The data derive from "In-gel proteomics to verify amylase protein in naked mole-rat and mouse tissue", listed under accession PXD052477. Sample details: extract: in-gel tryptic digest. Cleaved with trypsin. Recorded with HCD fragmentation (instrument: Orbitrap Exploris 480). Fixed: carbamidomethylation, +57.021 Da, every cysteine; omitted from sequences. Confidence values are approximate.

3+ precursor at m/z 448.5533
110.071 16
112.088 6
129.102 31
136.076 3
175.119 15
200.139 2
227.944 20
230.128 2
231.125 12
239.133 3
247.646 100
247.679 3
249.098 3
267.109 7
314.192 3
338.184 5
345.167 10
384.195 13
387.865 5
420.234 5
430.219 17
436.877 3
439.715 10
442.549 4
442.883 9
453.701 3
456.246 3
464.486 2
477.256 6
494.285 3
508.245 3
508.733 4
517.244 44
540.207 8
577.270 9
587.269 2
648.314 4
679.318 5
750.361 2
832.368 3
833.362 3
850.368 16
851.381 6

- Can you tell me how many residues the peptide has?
  Peptide length = 11 residues.

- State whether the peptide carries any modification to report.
  Yes, it has cyclisation to pyroglutamate on the N-terminus.

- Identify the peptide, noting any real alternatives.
  [-17.0265]-QAKHEASDYRR (almost certain)

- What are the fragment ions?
  247.646 is y3++ | 517.244 is y8++ | 430.219 is b4-H2O | 110.071 is imm H | 850.368 is b8 | 175.119 is y1 | 384.195 is y6++ | 439.715 is y7-H2O++ | 345.167 is y8+++ | 577.270 is b5 | 442.883 is p-NH3+++ | 267.109 is internal-HE | 112.088 is imm R-NH3 | 477.256 is y3-NH3 | 679.318 is y5-NH3 | 387.865 is y9+++ | 508.733 is y8-NH3++ | 648.314 is b6 | 442.549 is p-H2O+++ | 239.133 is y3-NH3++ | 494.285 is y3 | 136.076 is imm Y | 249.098 is internal-HE-H2O | 508.245 is y8-H2O++ | 832.368 is b8-H2O | 314.192 is y2-NH3 | 750.361 is y6-NH3 | 200.139 is internal-AK